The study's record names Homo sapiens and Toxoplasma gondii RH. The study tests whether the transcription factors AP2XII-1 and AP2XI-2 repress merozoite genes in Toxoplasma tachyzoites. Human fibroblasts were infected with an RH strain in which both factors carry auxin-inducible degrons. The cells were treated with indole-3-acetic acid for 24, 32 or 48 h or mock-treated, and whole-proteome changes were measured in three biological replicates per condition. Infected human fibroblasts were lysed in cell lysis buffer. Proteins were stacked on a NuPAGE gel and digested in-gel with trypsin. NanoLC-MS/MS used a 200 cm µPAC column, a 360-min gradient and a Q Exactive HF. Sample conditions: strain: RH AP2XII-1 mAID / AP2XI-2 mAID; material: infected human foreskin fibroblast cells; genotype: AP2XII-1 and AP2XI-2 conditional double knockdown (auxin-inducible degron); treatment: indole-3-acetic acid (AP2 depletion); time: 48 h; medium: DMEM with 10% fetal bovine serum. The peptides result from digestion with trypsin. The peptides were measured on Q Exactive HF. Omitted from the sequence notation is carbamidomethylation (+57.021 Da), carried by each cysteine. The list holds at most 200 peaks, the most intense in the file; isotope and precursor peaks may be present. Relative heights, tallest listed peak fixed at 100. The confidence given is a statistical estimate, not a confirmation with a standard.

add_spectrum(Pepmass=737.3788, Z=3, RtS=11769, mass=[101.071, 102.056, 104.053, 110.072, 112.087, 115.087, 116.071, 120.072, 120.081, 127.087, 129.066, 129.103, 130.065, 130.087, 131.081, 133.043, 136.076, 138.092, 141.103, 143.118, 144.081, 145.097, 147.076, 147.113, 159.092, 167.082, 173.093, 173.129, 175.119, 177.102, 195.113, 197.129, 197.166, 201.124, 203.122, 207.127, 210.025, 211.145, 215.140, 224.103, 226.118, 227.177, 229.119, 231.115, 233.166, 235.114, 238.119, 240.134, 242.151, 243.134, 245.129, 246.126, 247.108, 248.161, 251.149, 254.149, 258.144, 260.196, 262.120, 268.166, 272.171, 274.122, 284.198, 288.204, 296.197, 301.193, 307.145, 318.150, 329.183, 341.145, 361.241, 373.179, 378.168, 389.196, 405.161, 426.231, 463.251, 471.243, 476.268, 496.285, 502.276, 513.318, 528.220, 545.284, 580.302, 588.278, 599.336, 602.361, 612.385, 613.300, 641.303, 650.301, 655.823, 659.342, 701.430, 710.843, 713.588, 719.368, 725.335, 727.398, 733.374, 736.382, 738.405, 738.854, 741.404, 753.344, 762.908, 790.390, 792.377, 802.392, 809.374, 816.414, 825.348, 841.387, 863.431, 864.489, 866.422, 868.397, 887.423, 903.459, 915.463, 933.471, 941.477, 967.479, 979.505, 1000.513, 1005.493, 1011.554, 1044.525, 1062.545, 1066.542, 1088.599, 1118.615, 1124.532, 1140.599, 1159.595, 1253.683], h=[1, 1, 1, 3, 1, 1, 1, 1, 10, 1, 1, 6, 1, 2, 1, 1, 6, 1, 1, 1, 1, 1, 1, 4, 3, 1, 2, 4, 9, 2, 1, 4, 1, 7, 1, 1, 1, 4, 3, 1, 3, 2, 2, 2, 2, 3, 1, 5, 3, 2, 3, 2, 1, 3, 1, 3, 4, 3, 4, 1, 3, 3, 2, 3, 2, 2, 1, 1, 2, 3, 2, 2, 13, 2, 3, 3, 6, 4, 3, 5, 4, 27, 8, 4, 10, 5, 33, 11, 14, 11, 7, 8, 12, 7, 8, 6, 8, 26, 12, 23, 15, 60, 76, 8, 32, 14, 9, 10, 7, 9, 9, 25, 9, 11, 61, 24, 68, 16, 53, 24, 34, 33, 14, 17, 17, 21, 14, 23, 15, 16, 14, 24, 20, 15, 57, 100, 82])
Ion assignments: 102.056 -> imm. E | 112.087 -> imm. R-NH3 | 116.071 -> y2-NH3^2 | 120.081 -> imm. F | 129.103 -> y1-H2O | 130.087 -> y1-NH3 | 136.076 -> imm. Y | 147.113 -> y1 | 159.092 -> imm. W | 173.129 -> a2 | 201.124 -> b2 | 240.134 -> b3-H2O | 242.151 -> y4-H2O^2 | 248.161 -> y2 | 258.144 -> b3 | 329.183 -> b4 | 602.361 -> y5 | 701.430 -> y6 | 864.489 -> y7 | 933.471 -> b17^2 | 941.477 -> y16^2 | 1005.493 -> y18^2 | 1011.554 -> y8 | 1140.599 -> y9 | 1253.683 -> y10
Best candidate: VTGAGWDNGVLEFYVTRPTK (prob. 0.99)
Elemental formula: C101H152N26O30
Theoretical neutral mass: 2209.1168 Da
Mass error: -1.0 ppm
Share of listed intensity explained: 22%
Protein: MIC2-associated protein M2AP (BN1205_030950, B9QN70)
Location: 73-92
Measured neutral mass: 2209.115 Da
Residues the ladder does not order: V1-T2, G5-V10, T16-R17